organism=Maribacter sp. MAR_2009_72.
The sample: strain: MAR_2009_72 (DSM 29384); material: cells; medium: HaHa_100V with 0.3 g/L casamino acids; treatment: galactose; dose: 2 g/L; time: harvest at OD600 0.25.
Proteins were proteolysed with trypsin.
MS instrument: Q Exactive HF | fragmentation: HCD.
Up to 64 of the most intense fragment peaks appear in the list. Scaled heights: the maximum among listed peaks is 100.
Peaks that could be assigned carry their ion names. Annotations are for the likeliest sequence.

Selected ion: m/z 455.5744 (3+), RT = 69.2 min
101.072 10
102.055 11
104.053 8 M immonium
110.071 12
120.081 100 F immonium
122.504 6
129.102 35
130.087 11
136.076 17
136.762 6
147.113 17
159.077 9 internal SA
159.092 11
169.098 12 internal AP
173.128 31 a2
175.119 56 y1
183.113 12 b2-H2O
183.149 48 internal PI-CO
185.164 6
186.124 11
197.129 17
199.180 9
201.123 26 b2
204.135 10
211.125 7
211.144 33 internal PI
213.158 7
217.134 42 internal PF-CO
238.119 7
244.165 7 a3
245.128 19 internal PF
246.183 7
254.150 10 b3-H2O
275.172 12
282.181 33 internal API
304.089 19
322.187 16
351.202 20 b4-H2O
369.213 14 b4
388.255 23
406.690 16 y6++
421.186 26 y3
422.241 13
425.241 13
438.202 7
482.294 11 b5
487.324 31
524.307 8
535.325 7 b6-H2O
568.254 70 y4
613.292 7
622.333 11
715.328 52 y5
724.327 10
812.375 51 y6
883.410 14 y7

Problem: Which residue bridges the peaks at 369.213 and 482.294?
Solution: The separation is 113.081, consistent with leucine or isoleucine (L/I) at residue mass 113.084.

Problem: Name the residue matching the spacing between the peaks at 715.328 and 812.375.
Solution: The gap amounts to 97.047; the matching residue is proline (P) at residue mass 97.053.

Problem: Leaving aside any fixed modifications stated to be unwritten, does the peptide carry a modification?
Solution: None to report.

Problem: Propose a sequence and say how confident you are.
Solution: LSAPIAPFFMDR
Conf.: 0.99

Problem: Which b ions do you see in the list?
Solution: b2, b4 and b5.